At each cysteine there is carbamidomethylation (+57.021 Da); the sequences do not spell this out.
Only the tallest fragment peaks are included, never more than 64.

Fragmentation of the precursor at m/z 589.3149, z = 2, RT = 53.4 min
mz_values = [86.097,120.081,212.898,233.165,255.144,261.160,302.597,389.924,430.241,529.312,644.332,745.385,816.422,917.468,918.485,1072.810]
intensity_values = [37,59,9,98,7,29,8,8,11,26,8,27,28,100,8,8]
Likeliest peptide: FITATDVSAPR
Conf.: 99%
Runners-up: -
Modified residues: none
Elemental formula: C52H84N14O17
Calculated mass: 1176.6139 Da
Precursor mass error: +1.2 ppm
Backbone bonds with an ion: 6 of 10
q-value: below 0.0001
Neutral mass: 1176.615 Da
Peak assignments: 430.241 y4; 529.312 y5; 644.332 y6; 745.385 y7; 816.422 y8; 917.468 y9; 261.160 b2; 255.144 y2-17; 233.165 a2; 86.097 immonium L/I; 120.081 immonium F

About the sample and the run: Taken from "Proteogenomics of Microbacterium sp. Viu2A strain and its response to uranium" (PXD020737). Sample origin: Microbacterium sp. Sample conditions: strain: Viu2A. Proteins were proteolysed with trypsin. Measurements were performed with Q Exactive HF as the instrument.